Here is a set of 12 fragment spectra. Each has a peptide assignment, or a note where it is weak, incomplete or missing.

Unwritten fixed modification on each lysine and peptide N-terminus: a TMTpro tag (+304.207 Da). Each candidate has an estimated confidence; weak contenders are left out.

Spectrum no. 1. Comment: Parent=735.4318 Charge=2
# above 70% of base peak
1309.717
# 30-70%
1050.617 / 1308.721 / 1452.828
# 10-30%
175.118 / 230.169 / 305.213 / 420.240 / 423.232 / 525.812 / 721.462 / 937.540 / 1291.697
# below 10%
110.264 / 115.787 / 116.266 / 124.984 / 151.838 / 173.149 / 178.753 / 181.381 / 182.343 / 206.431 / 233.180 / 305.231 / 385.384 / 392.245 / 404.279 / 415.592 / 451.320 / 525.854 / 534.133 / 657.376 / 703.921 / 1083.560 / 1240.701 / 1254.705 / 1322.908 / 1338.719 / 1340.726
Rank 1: none found

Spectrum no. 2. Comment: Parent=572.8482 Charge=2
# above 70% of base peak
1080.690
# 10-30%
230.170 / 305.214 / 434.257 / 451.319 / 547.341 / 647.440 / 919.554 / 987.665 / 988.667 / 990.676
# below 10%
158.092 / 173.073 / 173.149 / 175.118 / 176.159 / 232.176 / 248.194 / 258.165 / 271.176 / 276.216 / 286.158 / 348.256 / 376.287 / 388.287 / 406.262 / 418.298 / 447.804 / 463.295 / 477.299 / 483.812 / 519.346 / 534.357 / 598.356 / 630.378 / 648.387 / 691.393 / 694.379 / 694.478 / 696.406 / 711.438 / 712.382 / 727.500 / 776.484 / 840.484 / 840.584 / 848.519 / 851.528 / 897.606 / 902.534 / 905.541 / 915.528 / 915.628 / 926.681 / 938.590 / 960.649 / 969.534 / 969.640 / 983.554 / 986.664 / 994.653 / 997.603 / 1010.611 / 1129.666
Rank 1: unidentified

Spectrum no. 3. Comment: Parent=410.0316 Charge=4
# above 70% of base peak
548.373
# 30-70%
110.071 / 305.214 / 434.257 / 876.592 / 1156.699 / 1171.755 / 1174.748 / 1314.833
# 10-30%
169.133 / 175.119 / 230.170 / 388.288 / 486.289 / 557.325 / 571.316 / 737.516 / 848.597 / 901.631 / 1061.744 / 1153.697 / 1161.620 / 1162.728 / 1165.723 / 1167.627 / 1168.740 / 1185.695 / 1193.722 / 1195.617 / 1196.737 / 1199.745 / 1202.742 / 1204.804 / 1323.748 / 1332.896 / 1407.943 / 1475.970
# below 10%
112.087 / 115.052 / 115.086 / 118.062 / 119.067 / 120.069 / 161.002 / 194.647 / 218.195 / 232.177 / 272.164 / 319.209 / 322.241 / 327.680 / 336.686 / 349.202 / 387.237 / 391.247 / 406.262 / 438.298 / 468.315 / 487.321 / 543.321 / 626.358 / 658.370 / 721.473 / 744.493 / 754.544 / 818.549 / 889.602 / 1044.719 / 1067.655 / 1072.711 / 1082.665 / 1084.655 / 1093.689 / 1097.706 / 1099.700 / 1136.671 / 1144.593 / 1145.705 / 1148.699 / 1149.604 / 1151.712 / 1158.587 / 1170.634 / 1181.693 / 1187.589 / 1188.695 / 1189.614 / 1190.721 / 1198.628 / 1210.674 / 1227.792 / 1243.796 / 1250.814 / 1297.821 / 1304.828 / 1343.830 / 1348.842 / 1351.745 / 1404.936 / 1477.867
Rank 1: not identified

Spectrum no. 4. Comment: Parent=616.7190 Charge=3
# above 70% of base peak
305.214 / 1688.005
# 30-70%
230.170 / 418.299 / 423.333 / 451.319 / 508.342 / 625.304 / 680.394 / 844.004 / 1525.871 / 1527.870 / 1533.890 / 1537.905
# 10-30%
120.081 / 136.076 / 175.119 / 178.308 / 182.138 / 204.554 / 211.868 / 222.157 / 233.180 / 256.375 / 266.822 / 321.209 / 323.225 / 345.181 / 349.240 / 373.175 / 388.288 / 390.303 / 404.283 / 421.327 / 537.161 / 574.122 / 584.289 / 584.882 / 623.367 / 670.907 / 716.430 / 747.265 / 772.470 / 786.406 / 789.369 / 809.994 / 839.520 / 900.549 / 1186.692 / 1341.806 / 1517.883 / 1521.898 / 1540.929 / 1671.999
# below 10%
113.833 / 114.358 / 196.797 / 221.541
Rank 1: IFDIKDGK
How sure: favoured, 80%
Lower-ranked matches: something unlisted (outside chance, 20%)
Matched peaks: 451.319 [y1], 508.342 [y2], 623.367 [y3], 584.882 [y5++], 418.299 [b1], 680.394 [b3], 670.907 [b6++], 390.303 [a1], 120.081 [immonium F], 305.214 [whole tag]

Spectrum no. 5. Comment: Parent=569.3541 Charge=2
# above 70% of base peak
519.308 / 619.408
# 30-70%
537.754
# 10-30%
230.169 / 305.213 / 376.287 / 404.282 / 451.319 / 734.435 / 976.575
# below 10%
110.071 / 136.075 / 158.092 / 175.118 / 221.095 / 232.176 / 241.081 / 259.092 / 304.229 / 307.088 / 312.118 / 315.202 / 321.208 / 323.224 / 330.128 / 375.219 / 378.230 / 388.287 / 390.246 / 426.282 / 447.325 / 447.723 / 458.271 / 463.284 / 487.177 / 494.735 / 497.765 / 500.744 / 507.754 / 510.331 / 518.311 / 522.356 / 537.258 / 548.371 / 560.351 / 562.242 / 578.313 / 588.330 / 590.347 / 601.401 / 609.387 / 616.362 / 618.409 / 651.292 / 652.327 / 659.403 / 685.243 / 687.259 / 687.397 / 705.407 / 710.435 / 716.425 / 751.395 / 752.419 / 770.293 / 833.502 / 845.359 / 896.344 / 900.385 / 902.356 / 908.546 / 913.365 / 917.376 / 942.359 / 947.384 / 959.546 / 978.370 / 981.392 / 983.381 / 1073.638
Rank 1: not identified

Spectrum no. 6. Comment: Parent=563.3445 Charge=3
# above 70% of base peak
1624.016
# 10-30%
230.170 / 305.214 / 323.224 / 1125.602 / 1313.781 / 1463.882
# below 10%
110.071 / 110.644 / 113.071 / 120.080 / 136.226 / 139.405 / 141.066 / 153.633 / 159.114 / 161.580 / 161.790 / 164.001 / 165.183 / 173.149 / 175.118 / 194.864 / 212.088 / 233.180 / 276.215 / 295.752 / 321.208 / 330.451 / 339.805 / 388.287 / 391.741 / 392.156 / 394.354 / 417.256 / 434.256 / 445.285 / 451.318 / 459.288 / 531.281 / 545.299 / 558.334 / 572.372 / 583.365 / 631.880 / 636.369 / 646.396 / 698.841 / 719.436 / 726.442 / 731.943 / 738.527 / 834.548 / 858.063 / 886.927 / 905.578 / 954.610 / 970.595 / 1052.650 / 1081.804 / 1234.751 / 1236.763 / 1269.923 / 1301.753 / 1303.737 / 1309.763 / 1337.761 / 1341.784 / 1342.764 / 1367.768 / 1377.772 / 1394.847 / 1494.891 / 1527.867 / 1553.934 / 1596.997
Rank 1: M(ox)ALFAGGKLR
How sure: favoured, 80%
Lower-ranked matches: something unlisted (outside chance, 20%)
Matched peaks: 175.118 [y1], 834.548 [y5], 905.578 [y6], 1052.650 [y7], 583.365 [y8++], 1236.763 [y9], 636.369 [b3], 459.288 [b2-CH4SO], 572.372 [b3-CH4SO], 719.436 [b4-CH4SO], 120.080 [immonium F], 305.214 [whole tag]

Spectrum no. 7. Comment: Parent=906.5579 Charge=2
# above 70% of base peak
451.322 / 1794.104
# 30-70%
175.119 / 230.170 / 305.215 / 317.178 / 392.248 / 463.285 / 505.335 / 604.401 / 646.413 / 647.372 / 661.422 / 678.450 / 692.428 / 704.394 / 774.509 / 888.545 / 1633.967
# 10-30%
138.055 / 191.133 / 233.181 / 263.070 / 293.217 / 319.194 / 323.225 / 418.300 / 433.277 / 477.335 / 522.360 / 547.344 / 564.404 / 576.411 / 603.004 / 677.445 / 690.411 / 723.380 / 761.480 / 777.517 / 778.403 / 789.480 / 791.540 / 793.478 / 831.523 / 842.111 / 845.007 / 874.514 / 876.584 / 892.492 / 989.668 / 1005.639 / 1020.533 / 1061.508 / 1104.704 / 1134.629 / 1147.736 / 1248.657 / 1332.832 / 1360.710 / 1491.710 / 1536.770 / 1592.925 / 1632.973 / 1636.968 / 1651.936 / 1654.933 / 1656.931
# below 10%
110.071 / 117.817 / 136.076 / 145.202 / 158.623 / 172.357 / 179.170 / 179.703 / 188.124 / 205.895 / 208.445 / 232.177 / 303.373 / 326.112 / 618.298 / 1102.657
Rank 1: not identified

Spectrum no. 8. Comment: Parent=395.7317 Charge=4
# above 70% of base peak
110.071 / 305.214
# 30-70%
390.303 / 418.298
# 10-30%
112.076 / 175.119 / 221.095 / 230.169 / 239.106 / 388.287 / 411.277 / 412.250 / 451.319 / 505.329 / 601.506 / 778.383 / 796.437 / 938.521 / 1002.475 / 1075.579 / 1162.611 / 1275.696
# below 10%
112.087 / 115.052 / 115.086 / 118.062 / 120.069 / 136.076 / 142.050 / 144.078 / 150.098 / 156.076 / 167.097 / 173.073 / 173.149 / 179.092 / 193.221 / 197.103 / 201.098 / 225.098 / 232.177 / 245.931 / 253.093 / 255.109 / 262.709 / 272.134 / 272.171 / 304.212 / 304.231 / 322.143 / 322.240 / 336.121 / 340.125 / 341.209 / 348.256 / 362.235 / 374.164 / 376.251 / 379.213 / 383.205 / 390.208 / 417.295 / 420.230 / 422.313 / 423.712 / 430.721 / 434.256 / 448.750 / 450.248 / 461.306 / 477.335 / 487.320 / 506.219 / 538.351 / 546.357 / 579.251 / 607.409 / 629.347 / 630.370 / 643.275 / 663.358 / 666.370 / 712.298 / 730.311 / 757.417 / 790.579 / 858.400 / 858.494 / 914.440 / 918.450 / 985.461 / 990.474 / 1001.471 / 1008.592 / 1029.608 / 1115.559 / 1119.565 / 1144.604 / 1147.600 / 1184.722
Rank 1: LSHDRESK
How sure: probable, 90%
Lower-ranked matches: none
Matched peaks: 451.319 [y1], 538.351 [y2], 412.250 [y4++], 938.521 [y5], 1075.579 [y6], 1162.611 [y7], 418.298 [b1], 505.329 [b2], 757.417 [b4], 379.213 [b4++], 1144.604 [y7-H2O], 487.320 [b2-H2O], 448.750 [b5-NH3++], 390.303 [a1], 477.335 [a2], 340.125 [internal SHD], 110.071 [immonium H], 112.087 [immonium R-NH3], 305.214 [whole tag]

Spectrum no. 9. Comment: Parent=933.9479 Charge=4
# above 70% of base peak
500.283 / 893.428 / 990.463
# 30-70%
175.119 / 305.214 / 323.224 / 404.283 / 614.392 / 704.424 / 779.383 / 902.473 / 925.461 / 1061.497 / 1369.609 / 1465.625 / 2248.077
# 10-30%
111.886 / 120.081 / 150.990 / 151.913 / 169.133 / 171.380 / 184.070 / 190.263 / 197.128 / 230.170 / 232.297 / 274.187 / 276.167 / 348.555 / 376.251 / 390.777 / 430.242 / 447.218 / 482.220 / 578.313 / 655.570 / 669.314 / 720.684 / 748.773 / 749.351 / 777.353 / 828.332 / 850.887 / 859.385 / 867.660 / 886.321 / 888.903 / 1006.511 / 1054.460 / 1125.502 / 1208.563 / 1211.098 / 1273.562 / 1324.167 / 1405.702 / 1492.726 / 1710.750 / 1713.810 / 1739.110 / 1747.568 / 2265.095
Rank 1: no reliable match

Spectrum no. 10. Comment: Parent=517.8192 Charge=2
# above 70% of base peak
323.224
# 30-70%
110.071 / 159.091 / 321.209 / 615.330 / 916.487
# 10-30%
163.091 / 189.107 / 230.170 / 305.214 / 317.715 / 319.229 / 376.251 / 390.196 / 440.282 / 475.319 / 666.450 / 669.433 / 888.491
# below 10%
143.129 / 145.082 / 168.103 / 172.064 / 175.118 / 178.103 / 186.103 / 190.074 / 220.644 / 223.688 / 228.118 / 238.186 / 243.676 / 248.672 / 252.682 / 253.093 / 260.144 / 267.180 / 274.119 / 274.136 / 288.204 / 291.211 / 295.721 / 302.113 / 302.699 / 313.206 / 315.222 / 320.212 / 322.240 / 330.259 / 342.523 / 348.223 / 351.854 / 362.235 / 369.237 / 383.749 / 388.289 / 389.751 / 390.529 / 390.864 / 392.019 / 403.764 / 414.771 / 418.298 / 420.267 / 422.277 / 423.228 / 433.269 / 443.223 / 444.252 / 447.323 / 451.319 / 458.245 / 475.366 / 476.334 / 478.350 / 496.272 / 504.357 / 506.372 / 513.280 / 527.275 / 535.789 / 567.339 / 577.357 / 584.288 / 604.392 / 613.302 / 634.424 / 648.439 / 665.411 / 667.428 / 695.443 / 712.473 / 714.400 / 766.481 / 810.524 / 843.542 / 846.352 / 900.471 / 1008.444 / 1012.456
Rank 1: none found

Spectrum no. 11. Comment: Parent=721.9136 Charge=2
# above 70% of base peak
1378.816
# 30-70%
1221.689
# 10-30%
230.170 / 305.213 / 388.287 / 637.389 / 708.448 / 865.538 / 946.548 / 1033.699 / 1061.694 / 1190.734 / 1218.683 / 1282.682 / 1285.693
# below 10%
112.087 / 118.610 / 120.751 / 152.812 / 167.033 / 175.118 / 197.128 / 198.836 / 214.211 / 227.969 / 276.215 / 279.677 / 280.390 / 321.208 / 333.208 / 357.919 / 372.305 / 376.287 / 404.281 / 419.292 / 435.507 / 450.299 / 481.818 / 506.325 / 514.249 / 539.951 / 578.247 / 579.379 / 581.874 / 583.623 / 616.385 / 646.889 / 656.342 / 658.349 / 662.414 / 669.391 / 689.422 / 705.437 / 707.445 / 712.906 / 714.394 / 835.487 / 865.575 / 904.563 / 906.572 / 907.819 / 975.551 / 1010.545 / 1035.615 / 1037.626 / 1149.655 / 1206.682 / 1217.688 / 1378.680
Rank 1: unidentified

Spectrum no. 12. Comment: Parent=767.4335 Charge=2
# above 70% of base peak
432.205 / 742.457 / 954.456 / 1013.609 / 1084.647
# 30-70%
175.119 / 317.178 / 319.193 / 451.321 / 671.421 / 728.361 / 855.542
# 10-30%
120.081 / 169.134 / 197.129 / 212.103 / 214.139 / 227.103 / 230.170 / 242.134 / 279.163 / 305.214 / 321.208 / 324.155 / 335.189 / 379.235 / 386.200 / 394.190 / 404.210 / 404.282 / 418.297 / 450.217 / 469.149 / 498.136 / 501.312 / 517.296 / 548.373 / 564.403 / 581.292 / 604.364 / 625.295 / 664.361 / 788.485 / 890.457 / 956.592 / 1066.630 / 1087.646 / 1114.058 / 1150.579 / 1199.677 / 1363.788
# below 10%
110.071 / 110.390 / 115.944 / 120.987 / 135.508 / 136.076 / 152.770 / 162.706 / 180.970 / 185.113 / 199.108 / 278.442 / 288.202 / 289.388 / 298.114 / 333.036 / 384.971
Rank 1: no confident match

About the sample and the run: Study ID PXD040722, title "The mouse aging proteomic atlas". The sample originates from Mus musculus. The protease used was trypsin. Mass spectrometer used: Orbitrap Fusion Lumos.